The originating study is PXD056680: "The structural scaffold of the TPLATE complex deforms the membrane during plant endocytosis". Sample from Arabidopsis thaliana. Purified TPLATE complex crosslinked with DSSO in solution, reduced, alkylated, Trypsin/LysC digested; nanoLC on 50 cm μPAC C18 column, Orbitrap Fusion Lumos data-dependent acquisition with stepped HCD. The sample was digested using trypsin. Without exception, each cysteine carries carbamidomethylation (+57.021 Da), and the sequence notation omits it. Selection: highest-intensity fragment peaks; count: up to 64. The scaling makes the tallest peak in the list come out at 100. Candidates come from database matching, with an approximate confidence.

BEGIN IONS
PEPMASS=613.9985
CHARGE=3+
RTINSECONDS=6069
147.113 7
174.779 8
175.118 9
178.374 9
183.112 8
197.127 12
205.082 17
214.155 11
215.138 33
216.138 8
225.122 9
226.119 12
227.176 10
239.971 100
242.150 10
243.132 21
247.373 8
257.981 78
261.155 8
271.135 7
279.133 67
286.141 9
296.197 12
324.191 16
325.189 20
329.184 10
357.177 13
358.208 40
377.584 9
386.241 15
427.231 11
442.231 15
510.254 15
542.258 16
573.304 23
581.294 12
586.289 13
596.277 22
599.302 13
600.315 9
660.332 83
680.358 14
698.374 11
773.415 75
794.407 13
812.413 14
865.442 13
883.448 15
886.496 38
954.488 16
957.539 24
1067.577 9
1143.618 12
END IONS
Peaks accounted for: 147.113 y1; 215.138 a2; 225.122 b2-H2O; 227.176 internal IL; 243.132 b2; 261.155 y2; 286.141 internal VAD; 324.191 b3-H2O; 357.177 internal VADA; 358.208 y3; 510.254 b5-H2O; 573.304 y5; 581.294 b6-H2O; 599.302 b6; 660.332 y6; 680.358 b7-H2O; 698.374 b7; 773.415 y7; 794.407 b8-H2O; 812.413 b8; 865.442 b9-H2O; 883.448 b9; 886.496 y8; 954.488 b10; 957.539 y9; 1067.577 b11
Leading candidate: ELVADAVNAAILSTNPNK (confident)
Modifications: none
Calculated monoisotopic mass: 1838.9738 Da
Precursor mass error: -0.1 ppm
Cleavages seen: 12 of 17
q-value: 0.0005
Order not fixed by the main ion series: E1-L2, V3-A6, T14-N15